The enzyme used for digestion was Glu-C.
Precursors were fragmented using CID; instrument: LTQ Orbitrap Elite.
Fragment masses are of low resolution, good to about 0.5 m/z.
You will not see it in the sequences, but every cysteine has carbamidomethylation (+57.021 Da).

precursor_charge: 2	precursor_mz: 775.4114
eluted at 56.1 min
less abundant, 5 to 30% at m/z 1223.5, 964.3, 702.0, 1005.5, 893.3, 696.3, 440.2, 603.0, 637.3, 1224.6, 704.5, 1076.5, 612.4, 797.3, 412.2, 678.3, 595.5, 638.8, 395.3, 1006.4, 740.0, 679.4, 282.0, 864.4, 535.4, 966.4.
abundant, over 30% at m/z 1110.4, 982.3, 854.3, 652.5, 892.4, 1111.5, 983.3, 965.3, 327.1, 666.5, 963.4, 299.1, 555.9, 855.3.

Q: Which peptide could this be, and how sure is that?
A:
#1 AAALIKQGCRYVAE - 0.99

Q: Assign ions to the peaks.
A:
1110.4 → y9
982.3 → y8
854.3 → y7
1111.5 → y9 iso1
983.3 → y8 iso1
965.3 → y8-NH3
327.1 → b4
666.5 → b12^2
555.9 → y9^2
855.3 → y7 iso1
1223.5 → y10
702.0 → b13^2
696.3 → b7
440.2 → b5
637.3 → y5
1224.6 → y10 iso1
704.5 → y12^2
612.4 → y10^2
797.3 → y6
412.2 → a5
678.3 → b7-H2O
740.0 → y13^2
535.4 → b10^2
966.4 → y8-NH3 iso1

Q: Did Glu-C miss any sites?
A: Missed sites: 0.

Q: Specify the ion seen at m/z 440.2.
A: The annotation at m/z 440.2 is b5, which stands for the first 5 residues (AAALI), charge 1+.

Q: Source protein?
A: NADP-specific glutamate dehydrogenase (gdh1, P78804), residues 324 to 337.

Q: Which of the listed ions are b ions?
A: b4, b5, b7, b10, b12 and b13.